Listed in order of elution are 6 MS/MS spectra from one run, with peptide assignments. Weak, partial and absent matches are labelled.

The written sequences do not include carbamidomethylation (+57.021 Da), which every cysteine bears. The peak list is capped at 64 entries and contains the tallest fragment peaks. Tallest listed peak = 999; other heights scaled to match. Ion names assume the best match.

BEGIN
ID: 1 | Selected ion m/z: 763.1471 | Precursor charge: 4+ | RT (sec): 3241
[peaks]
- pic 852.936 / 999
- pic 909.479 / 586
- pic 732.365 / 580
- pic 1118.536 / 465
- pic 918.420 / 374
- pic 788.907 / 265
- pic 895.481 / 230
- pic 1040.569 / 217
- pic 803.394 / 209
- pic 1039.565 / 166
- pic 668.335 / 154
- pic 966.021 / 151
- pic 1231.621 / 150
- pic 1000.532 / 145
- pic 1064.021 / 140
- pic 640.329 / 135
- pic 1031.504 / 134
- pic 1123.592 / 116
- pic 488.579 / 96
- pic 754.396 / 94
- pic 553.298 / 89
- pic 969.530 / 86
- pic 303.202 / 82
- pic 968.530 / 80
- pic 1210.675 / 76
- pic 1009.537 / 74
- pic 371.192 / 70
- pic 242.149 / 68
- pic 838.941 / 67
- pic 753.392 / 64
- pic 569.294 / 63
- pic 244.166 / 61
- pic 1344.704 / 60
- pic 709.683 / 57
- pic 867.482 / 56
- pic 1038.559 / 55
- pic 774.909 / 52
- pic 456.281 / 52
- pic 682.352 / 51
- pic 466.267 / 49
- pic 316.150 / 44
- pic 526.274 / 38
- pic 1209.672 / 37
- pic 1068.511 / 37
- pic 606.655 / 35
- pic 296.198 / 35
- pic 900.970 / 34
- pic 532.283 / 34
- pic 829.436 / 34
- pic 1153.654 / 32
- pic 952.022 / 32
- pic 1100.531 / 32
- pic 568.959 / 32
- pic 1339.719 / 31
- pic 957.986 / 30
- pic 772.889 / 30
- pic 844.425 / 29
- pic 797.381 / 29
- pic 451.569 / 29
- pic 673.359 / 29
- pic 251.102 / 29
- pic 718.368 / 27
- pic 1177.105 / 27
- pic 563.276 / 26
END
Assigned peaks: y3 (303.20) | y4 (466.27) | y5 (553.30) | y6 (640.33) | y7 (803.39) | y8 (918.42) | y9 (1031.50) | y10 (1118.54) | y11 (1231.62) | y12 (1344.70) | b3 (296.20) | b6 (682.35) | b7 (797.38) | b9 (1068.51) | b12++ (668.34) | b13++ (732.37) | b13+++ (488.58) | b14++ (788.91) | b14+++ (526.27) | b15++ (852.94) | b15+++ (568.96) | b16++ (909.48) | b16+++ (606.66) | b17++ (966.02) | b18++ (1009.54) | b18+++ (673.36) | b20++ (1123.59) | y10-H2O (1100.53) | b15-NH3++ (844.43) | b16-NH3++ (900.97) | b18-H2O++ (1000.53) | internal LQ (242.15) | internal YS (251.10) | internal SLD (316.15) | b15+++ 13C (569.29)
Call: VPVRDDDRDGPLQLQIISLDYSSYVGK at M+1
Confidence in the match: 0.99
Mods: none
Molecular formula: C134H214N36O45
Calculated mass: 3047.5564 Da
Explained intensity: 73%
Backbone bonds with an ion: 17 of 26
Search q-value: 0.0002
Species: Cupriavidus necator

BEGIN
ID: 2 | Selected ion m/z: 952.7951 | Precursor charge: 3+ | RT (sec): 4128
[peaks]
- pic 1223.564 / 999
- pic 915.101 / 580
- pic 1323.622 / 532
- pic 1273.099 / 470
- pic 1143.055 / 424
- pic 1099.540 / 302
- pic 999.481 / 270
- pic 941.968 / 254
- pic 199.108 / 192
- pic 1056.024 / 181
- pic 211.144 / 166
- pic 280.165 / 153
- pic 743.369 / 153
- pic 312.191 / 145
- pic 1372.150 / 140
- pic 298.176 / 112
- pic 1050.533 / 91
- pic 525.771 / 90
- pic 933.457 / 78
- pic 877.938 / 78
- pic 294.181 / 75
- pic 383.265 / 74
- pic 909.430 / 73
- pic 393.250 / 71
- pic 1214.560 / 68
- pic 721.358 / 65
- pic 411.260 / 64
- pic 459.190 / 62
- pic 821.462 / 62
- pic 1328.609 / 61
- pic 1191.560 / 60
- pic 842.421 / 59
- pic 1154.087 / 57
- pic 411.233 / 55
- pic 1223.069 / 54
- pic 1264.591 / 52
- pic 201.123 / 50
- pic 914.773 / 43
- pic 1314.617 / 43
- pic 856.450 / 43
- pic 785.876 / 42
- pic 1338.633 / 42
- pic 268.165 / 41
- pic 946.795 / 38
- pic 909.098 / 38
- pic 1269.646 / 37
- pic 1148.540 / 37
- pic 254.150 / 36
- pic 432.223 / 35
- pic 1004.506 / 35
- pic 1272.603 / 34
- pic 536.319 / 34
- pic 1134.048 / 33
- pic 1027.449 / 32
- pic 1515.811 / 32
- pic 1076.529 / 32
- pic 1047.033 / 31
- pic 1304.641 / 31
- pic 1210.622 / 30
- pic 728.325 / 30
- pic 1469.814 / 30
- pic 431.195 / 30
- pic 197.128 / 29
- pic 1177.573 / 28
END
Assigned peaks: none made
Call: no peptide assigned

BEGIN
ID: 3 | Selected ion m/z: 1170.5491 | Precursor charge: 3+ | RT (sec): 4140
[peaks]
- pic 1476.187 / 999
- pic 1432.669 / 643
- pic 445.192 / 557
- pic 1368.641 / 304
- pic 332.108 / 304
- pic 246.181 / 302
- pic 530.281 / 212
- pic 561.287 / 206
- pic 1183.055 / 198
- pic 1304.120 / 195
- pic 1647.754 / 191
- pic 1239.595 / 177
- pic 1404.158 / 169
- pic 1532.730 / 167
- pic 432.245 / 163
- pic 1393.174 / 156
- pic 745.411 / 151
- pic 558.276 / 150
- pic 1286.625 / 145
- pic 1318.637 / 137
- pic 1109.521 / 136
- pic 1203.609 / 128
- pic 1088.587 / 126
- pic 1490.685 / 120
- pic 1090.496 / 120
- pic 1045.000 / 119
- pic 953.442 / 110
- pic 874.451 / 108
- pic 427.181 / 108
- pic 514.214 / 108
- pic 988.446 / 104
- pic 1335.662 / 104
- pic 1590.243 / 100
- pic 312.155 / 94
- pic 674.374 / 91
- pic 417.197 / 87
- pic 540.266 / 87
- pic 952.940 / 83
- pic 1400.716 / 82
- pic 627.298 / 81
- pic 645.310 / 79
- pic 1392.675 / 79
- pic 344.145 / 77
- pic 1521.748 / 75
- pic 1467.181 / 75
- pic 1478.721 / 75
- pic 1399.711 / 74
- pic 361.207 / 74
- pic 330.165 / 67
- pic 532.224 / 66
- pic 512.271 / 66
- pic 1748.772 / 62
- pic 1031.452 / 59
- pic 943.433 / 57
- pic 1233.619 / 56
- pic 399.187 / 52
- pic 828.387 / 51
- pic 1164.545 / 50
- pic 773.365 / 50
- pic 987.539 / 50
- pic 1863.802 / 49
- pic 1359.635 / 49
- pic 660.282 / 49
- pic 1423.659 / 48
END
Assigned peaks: y2 (246.18) | y3 (361.21) | y4 (432.25) | y5 (561.29) | y6 (674.37) | y7 (745.41) | y8 (874.45) | y9 (987.54) | y10 (1088.59) | y11 (1203.61) | y12 (1318.64) | y14 (1490.69) | y16 (1748.77) | y17++ (952.94) | y19++ (1045.00) | y20++ (1109.52) | y21++ (1183.06) | y22++ (1239.60) | y23++ (1304.12) | y24++ (1368.64) | y25++ (1404.16) | y26++ (1432.67) | y27++ (1476.19) | y28++ (1532.73) | y29++ (1590.24) | y30++ (1647.75) | b3 (330.17) | b4 (445.19) | b5 (558.28) | b6 (645.31) | b8 (773.37) | b10 (1031.45) | y24-H2O++ (1359.64) | y26-H2O++ (1423.66) | y27-H2O++ (1467.18) | b3-H2O (312.16) | b4-H2O (427.18) | b5-H2O (540.27) | b6-H2O (627.30) | a4 (417.20) | a5 (530.28) | prec-NH3+++ (1164.55) | internal TDD (332.11) | internal DDL (344.15) | y17++ 13C (953.44)
Call: LTDDLSGAEELFELAREEGDDDTLEAIEADVK at M+1
Confidence in the match: 0.99
Mods: none
Molecular formula: C148H234N36O62
Calculated mass: 3507.6264 Da
Explained intensity: 83%
Backbone bonds with an ion: 26 of 31
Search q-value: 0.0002
Species: Cupriavidus necator

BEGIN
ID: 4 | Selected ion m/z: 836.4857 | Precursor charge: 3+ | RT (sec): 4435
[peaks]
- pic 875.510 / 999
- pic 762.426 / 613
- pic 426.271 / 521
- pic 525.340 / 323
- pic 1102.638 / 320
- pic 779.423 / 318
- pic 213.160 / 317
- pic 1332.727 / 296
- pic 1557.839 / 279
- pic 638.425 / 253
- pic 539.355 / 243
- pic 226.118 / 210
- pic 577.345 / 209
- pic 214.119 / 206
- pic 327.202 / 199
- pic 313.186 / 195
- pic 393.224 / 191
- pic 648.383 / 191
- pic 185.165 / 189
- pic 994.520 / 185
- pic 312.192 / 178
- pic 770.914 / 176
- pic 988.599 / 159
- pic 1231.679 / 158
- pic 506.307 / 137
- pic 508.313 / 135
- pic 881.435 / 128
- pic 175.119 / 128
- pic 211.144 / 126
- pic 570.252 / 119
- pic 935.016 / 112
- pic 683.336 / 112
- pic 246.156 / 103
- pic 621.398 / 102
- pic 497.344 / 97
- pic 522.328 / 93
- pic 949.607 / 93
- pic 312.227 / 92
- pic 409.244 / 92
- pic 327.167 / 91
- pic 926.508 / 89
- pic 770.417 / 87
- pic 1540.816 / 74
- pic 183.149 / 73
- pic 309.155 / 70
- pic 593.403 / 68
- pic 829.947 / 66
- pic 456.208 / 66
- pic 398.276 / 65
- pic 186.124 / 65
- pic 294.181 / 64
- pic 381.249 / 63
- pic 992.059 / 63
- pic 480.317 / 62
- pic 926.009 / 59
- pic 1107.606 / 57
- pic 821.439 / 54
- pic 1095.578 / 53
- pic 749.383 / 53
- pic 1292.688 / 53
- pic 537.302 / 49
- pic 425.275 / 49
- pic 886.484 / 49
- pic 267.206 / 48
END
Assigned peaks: y1 (175.12) | y2 (246.16) | y3 (393.22) | y4 (506.31) | y5 (577.35) | y6 (648.38) | y7 (762.43) | y8 (875.51) | y9 (988.60) | y10 (1102.64) | y11 (1231.68) | y12 (1332.73) | y14 (1557.84) | y14++ (779.42) | y15++ (829.95) | y16++ (886.48) | y17++ (935.02) | b2 (213.16) | b3 (312.23) | b4 (426.27) | b5 (525.34) | b6 (638.43) | b9 (949.61) | y14-NH3 (1540.82) | y14-H2O++ (770.42) | y14-NH3++ (770.91) | y15-NH3++ (821.44) | y17-H2O++ (926.01) | y17-NH3++ (926.51) | b4-NH3 (409.24) | b5-NH3 (508.31) | b6-NH3 (621.40) | a2 (185.17) | a4 (398.28) | a5 (497.34) | internal LP-CO (183.15) | internal VN-CO (186.12) | internal LP (211.14) | internal VN (214.12) | internal PQ (226.12) | internal PLT-H2O (294.18) | internal TPQ-H2O (309.16) | internal PLT (312.19) | internal VNV (313.19) | internal TPQ (327.17) | internal LVN (327.20) | internal LPLT (425.28) | internal PQTE (456.21) | internal PLTPQ (537.30) | internal PQTEN (570.25) | internal PQTENI (683.34)
Call: VLVNVLPLTPQTENILNAALFAR at M+1
Confidence in the match: 0.99
Mods: none
Molecular formula: C115H192N30O32
Calculated mass: 2505.4319 Da
Explained intensity: 89%
Backbone bonds with an ion: 20 of 22
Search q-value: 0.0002
Species: Cupriavidus necator

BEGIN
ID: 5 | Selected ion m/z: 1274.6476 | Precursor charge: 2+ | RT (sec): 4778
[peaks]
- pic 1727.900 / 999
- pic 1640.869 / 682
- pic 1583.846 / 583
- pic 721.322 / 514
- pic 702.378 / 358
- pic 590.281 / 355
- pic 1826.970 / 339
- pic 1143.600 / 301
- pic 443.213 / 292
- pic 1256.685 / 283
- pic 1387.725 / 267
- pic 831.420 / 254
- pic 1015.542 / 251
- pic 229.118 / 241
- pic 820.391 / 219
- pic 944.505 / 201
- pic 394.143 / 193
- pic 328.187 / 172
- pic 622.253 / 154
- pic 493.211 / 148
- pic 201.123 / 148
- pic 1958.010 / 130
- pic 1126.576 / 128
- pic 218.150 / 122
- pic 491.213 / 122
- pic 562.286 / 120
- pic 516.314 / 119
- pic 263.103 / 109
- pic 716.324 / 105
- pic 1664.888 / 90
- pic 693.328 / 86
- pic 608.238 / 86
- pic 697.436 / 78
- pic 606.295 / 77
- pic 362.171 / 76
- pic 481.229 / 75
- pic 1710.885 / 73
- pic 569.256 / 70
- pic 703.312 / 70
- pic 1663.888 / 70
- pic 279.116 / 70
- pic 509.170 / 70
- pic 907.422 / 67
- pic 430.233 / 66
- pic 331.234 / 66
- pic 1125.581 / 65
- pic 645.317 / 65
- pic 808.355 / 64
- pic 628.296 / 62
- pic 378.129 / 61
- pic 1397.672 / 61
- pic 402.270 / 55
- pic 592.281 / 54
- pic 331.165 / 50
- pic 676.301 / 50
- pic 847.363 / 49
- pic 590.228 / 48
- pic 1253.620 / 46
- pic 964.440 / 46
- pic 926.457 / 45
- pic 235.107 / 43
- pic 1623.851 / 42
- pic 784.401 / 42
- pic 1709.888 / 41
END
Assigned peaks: y2 (218.15) | y3 (331.23) | y4 (402.27) | y5 (516.31) | y7 (702.38) | y8 (831.42) | y9 (944.51) | y10 (1015.54) | y11 (1143.60) | y12 (1256.69) | y13 (1387.73) | y15 (1583.85) | y16 (1640.87) | y17 (1727.90) | y18 (1826.97) | y19 (1958.01) | b2 (229.12) | b3 (328.19) | b4 (443.21) | b5 (590.28) | b6 (721.32) | b7 (820.39) | b8 (907.42) | b9 (964.44) | y11-H2O (1125.58) | y11-NH3 (1126.58) | y16-NH3 (1623.85) | y17-H2O (1709.89) | y17-NH3 (1710.89) | b6-H2O (703.31) | a2 (201.12) | a5 (562.29) | a6 (693.33) | internal DF-CO (235.11) | internal DF (263.10) | internal FM (279.12) | internal VDF (362.17) | internal DFM (394.14) | internal VDFM (493.21)
Call: DLVDFMVSGPVMIQALEGENAIAK at M+1
Confidence in the match: 0.99
Mods: none
Molecular formula: C112H183N27O36S2
Calculated mass: 2546.2760 Da
Explained intensity: 83%
Backbone bonds with an ion: 19 of 23
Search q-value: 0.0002
Species: Cupriavidus necator

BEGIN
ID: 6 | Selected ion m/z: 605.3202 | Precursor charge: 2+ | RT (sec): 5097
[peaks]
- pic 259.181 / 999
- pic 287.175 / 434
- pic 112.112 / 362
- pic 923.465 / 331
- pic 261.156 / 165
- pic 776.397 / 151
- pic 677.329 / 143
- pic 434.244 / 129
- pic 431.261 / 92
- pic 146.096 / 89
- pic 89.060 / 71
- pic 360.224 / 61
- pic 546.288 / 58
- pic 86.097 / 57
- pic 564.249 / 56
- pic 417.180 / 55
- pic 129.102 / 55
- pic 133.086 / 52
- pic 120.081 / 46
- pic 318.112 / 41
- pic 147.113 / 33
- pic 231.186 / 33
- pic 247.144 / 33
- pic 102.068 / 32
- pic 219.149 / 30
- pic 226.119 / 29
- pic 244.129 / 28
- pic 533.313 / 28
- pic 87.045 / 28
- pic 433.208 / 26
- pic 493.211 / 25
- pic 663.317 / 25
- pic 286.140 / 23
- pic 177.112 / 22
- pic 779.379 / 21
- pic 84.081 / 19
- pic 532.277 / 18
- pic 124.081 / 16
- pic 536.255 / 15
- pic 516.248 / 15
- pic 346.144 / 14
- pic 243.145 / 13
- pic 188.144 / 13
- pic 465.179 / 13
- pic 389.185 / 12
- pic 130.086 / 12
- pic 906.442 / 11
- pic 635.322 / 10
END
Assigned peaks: y1 (147.11) | y2 (261.16) | y3 (360.22) | y4 (431.26) | y5 (546.29) | y6 (677.33) | y7 (776.40) | y8 (923.47) | b2 (287.18) | b3 (434.24) | b4 (533.31) | b6 (779.38) | y1-H2O (129.10) | y1-NH3 (130.09) | y2-H2O (243.15) | y2-NH3 (244.13) | y8-NH3 (906.44) | a1 (146.10) | a2 (259.18) | internal FV-CO (219.15) | internal FV (247.14) | internal DAV (286.14) | internal MDA (318.11) | internal VMD (346.14) | internal VMDA (417.18) | internal FVMD (493.21) | immonium K-NH3 (84.08) | immonium L/I (86.10) | immonium F (120.08)
Call: [Delta:H(2)C(2)]-FLFVMDAVNK
Confidence in the match: 0.80
Competing matches: none of these, probability 0.20

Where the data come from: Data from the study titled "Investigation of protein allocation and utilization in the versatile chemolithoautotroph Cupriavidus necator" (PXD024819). The biological source of the sample is Cupriavidus necator H16. Sample details: strain: H16 (DSM 428); genome: GCA_000009285.2; material: whole cells; setting: chemostat steady state; medium: minimal medium, ammonium limitation (fructose carbon source); dilution rate: 0.20 per hour. Digested with trypsin. Note that the data were acquired on Q Exactive HF with HCD fragmentation.